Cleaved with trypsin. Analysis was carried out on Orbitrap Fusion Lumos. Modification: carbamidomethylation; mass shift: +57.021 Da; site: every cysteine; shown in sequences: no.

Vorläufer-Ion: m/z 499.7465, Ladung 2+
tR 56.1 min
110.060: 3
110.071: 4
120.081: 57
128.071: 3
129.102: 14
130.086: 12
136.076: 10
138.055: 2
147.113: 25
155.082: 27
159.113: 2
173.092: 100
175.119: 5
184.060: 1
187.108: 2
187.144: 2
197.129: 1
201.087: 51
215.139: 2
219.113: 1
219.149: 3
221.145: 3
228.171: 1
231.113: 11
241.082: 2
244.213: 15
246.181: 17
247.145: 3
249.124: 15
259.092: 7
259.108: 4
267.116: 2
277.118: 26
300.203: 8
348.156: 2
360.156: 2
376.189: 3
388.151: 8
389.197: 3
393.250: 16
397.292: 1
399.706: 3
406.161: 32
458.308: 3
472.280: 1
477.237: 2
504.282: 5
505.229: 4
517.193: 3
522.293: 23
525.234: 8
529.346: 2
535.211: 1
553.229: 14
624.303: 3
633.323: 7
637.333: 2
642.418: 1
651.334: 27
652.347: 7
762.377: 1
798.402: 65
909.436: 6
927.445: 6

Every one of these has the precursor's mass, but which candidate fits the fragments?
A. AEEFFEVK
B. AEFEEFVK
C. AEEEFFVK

B, that is, AEFEEFVK. In terms of matched b and y ions, the counts are 7 for A, 10 for B and 7 for C.

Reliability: 99%
What each peak is: 147.113 [y1], 246.181 [y2], 393.250 [y3], 522.293 [y4], 651.334 [y5], 798.402 [y6], 399.706 [y6^2], 927.445 [y7], 201.087 [b2], 348.156 [b3], 129.102 [y1-H2O], 130.086 [y1-NH3], 228.171 [y2-H2O], 504.282 [y4-H2O], 633.323 [y5-H2O], 909.436 [y7-H2O], 173.092 [a2], 219.149 [internal-FV-CO], 241.082 [internal-EE-H2O], 247.145 [internal-FV], 249.124 [internal-EF-CO], 259.092 [internal-EE], 259.108 [internal-EF-H2O], 277.118 [internal-EF], 376.189 [internal-EFV], 388.151 [internal-EFE-H2O], 406.161 [internal-EFE], 505.229 [internal-EEFV], 553.229 [internal-FEEF], 120.081 [imm(F)]